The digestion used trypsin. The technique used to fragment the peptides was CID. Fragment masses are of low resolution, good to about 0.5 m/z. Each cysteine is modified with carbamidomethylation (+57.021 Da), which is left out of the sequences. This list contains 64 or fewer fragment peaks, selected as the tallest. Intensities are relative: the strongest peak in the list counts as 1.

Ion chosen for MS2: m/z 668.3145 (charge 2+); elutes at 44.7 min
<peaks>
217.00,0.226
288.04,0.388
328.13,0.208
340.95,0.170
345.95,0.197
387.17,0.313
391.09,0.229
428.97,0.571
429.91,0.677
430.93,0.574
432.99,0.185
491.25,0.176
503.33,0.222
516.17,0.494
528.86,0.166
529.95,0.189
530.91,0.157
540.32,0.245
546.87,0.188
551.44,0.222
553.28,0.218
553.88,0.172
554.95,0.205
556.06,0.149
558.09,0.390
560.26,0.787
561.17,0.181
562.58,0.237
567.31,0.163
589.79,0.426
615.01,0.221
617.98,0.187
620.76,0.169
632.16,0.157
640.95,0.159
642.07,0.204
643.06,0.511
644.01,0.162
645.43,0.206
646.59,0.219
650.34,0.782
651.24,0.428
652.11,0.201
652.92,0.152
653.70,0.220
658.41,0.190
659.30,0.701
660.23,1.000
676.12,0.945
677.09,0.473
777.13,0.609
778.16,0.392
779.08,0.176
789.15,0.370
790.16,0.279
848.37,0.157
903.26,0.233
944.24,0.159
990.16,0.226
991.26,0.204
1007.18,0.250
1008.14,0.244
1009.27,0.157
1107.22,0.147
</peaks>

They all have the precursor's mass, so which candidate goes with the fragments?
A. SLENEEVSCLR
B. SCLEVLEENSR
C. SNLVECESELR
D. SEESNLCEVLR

Choose D, SEESNLCEVLR. b and y ions with a match: 2 for A, 0 for B, 2 for C and 13 for D.

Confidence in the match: firm
Explained peaks: b2 (217.00), y2 (288.04), b3 (345.95), y3 (387.17), b4 (432.99), y4 (516.17), b5-NH3 (529.95), b5 (546.87), y9(2+) (560.26), b6-H2O (642.07), p-H2O(2+) (659.30), b6 (660.23), y5 (676.12), y5+i (677.09), y6 (789.15), y7 (903.26), y8 (990.16)